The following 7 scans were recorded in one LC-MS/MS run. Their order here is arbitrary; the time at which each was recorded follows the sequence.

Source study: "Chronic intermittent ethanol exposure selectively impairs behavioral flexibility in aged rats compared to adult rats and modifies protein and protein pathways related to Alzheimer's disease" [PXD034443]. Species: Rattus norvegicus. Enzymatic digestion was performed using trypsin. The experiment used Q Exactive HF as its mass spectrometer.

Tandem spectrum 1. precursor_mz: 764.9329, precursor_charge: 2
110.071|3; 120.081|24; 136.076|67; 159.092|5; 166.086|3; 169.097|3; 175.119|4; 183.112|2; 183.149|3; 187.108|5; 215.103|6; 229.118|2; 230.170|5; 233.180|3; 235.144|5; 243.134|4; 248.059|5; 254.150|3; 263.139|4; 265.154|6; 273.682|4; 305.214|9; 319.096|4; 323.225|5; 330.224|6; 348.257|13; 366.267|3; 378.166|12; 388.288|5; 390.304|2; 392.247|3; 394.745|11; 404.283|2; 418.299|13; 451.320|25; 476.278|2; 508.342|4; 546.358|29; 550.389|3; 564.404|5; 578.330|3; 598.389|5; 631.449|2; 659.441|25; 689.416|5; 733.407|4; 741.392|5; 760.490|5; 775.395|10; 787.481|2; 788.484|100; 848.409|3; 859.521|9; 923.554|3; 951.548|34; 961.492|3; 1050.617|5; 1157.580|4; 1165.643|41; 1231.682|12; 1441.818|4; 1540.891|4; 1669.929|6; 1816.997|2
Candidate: (tmtpro)-LQLEYVDVVF
Confidence: very strong
Other possibilities: none
Assigned peaks: immonium F at 120.081 | immonium Y at 136.076 | y1 at 166.086 | internal-VD-CO at 187.108 | internal-VD at 215.103 | internal-YV-CO at 235.144 | internal-LE at 243.134 | internal-YV at 263.139 | y2 at 265.154 | intact tag at 305.214 | internal-YVD at 378.166 | a1 at 390.304 | b1 at 418.299 | b2 at 546.358 | a3 at 631.449 | b3 at 659.441 | a4 at 760.490 | b4 at 788.484 | a5 at 923.554 | b5 at 951.548 | b6 at 1050.617 | b7 at 1165.643
RT (min): 106.3

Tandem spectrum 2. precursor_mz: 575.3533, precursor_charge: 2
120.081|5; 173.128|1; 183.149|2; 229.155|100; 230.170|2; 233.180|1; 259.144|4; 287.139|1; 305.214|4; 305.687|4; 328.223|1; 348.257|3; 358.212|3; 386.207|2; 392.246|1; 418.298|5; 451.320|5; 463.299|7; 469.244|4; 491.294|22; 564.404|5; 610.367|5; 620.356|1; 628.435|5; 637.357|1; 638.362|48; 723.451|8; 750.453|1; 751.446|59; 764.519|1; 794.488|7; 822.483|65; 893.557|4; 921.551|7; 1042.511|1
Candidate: (tmtpro)-WFLAVPL
Confidence: strong
Other possibilities: none
Assigned peaks: immonium F at 120.081 | y2 at 229.155 | intact tag at 305.214 | y3 at 328.223 | a1 at 463.299 | b1 at 491.294 | a2 at 610.367 | b2-H2O at 620.356 | b2 at 638.362 | a3 at 723.451 | b3 at 751.446 | a4 at 794.488 | b4 at 822.483 | a5 at 893.557 | b5 at 921.551
RT (min): 107.5

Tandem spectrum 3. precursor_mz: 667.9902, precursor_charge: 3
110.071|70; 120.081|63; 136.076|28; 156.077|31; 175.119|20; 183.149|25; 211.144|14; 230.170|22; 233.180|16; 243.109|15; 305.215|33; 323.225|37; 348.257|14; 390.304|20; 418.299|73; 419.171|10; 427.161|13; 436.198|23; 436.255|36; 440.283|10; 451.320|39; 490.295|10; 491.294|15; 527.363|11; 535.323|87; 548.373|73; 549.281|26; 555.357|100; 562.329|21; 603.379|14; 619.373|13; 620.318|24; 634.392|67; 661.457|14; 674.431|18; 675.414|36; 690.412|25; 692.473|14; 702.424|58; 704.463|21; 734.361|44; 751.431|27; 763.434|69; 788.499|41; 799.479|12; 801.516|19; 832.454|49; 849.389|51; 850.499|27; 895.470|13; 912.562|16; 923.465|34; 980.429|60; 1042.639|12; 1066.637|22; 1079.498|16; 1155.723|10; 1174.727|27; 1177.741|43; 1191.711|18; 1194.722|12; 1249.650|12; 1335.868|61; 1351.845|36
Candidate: (tmtpro)-MVVEC(cam)VMN(deam)NAIC(cam)TR
Confidence: very strong
Other possibilities: none
Assigned peaks: y1 at 175.119 | intact tag at 305.215 | y3-NH3 at 419.171 | y3 at 436.198 | b1 at 436.255 | b2 at 535.323 | y4 at 549.281 | y5 at 620.318 | b3 at 634.392 | y6 at 734.361 | b4 at 763.434 | y7 at 849.389 | a5 at 895.470 | b5 at 923.465 | y8 at 980.429 | y9 at 1079.498
RT (min): 79.3

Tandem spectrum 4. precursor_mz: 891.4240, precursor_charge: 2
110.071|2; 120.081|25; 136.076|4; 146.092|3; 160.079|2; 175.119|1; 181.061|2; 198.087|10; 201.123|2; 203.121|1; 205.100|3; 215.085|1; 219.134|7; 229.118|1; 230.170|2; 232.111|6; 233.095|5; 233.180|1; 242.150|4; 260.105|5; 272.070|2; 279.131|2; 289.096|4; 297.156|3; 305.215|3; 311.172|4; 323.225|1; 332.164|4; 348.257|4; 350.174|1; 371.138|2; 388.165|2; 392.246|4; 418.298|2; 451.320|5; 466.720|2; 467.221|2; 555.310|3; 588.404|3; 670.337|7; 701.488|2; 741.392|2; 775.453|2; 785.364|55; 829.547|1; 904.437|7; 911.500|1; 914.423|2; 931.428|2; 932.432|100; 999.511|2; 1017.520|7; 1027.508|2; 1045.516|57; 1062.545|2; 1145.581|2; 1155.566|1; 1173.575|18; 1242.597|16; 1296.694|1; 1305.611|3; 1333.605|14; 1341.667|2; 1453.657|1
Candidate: (tmtpro)-SYDDFIQC(cam)VMTV
Confidence: very strong
Other possibilities: none
Assigned peaks: immonium F at 120.081 | immonium Y at 136.076 | y2-H2O at 201.123 | internal-MT-CO at 205.100 | internal-MT-H2O at 215.085 | y2 at 219.134 | internal-C(cam)V-CO at 232.111 | internal-MT at 233.095 | internal-IQ at 242.150 | internal-C(cam)V at 260.105 | internal-QC(cam) at 289.096 | intact tag at 305.215 | y3-H2O at 332.164 | y3 at 350.174 | internal-QC(cam)V at 388.165 | b1 at 392.246 | b2 at 555.310 | b3 at 670.337 | b4 at 785.364 | a5 at 904.437 | b5-H2O at 914.423 | b5 at 932.432 | a6 at 1017.520 | b6-H2O at 1027.508 | b6 at 1045.516 | a7 at 1145.581 | b7-H2O at 1155.566 | b7 at 1173.575 | a8 at 1305.611 | b8 at 1333.605
RT (min): 103.8

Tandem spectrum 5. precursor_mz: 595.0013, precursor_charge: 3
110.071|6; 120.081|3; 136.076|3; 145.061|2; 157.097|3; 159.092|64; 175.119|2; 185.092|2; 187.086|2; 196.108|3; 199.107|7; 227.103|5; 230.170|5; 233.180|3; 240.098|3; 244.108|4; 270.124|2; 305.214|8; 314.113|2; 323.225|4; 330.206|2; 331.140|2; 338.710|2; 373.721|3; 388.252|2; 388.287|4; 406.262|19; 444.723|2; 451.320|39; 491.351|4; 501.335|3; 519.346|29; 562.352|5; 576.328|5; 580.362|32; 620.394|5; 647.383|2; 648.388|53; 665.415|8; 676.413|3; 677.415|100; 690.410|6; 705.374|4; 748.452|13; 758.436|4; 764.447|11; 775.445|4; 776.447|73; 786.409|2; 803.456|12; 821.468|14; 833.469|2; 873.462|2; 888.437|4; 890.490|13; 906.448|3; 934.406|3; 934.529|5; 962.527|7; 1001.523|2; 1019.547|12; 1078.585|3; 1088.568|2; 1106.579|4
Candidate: (tmtpro)-TIEQWGSPEK(tmtpro)
Confidence: very strong
Other possibilities: none
Assigned peaks: internal-GS at 145.061 | internal-SP-CO at 157.097 | immonium W at 159.092 | internal-SP at 185.092 | internal-PE-CO at 199.107 | internal-PE at 227.103 | internal-WG at 244.108 | intact tag at 305.214 | y3-H2O²⁺ at 330.206 | internal-WGS at 331.140 | y4-H2O²⁺ at 373.721 | b1 at 406.262 | y1 at 451.320 | a2 at 491.351 | b2-H2O at 501.335 | b2 at 519.346 | y2-H2O at 562.352 | y2 at 580.362 | a3 at 620.394 | b3 at 648.388 | y3 at 677.415 | a4 at 748.452 | b4-H2O at 758.436 | y4 at 764.447 | b4 at 776.447 | y5-H2O at 803.456 | y5 at 821.468 | a5 at 934.529 | b5 at 962.527 | b6 at 1019.547 | a7 at 1078.585 | b7-H2O at 1088.568 | b7 at 1106.579
RT (min): 57.8

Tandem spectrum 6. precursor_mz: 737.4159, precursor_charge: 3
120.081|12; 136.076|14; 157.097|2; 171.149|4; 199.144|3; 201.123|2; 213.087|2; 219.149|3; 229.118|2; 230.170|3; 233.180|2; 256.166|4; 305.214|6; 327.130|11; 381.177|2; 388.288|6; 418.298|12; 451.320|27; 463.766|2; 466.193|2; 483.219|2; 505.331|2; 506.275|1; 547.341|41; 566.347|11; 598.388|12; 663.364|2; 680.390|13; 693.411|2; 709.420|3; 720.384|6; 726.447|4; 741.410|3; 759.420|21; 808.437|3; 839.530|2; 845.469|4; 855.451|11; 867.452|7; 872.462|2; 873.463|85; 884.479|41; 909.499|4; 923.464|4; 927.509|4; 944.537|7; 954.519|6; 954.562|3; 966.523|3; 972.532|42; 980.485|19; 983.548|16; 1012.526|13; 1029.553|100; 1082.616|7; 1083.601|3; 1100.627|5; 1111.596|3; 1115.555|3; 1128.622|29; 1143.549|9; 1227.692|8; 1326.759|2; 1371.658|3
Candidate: (tmtpro)-LEPDNVGVVVFGNDK(tmtpro)
Confidence: very strong
Other possibilities: none
Assigned peaks: immonium F at 120.081 | internal-VG at 157.097 | internal-VV-CO at 171.149 | internal-VV at 199.144 | internal-PD at 213.087 | internal-VGV at 256.166 | intact tag at 305.214 | internal-PDN at 327.130 | b1 at 418.298 | y1 at 451.320 | internal-PDNVG at 483.219 | b2 at 547.341 | y2 at 566.347 | y3-NH3 at 663.364 | y3 at 680.390 | y4-NH3 at 720.384 | b4-H2O at 741.410 | b4 at 759.420 | a5 at 845.469 | b5-H2O at 855.451 | y5-NH3 at 867.452 | b5 at 873.463 | y5 at 884.479 | a6 at 944.537 | b6-H2O at 954.519 | y6-NH3 at 966.523 | b6 at 972.532 | y6 at 983.548 | b7-NH3 at 1012.526 | b7 at 1029.553 | y7 at 1082.616 | a8 at 1100.627 | b8-NH3 at 1111.596 | b8 at 1128.622 | b9 at 1227.692 | b10 at 1326.759
RT (min): 84.5

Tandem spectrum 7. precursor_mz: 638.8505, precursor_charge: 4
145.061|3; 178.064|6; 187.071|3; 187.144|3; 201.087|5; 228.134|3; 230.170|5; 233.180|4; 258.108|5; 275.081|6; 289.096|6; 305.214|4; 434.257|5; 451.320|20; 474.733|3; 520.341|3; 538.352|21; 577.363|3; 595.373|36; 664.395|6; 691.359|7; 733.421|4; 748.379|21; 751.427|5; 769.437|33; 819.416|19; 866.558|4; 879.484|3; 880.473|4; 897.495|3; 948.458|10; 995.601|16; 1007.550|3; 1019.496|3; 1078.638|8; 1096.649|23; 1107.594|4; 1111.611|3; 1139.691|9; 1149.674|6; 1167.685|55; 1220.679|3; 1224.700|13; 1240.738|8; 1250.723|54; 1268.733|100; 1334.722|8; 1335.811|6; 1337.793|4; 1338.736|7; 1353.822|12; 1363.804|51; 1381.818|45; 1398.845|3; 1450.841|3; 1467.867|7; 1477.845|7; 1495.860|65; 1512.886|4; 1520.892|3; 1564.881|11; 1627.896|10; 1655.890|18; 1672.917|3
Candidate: (tmtpro)-EK(tmtpro)ETATLNC(cam)QSSGSK(tmtpro)
Confidence: very strong
Other possibilities: none
Assigned peaks: internal-SG at 145.061 | internal-LN at 228.134 | internal-NC(cam) at 275.081 | internal-C(cam)Q at 289.096 | intact tag at 305.214 | b1 at 434.257 | y1 at 451.320 | y2-H2O at 520.341 | y2 at 538.352 | y3-H2O at 577.363 | y3 at 595.373 | y4-H2O at 664.395 | y5-H2O at 751.427 | y5 at 769.437 | b2 at 866.558 | y6-H2O at 879.484 | y6-NH3 at 880.473 | y6 at 897.495 | b3 at 995.601 | b4-H2O at 1078.638 | b4 at 1096.649 | a5 at 1139.691 | b5-H2O at 1149.674 | b5 at 1167.685 | a6 at 1240.738 | b6-H2O at 1250.723 | b6 at 1268.733 | a7 at 1353.822 | b7-H2O at 1363.804 | b7 at 1381.818 | a8 at 1467.867 | b8-H2O at 1477.845 | b8 at 1495.860 | a9 at 1627.896 | b9 at 1655.890
RT (min): 35.1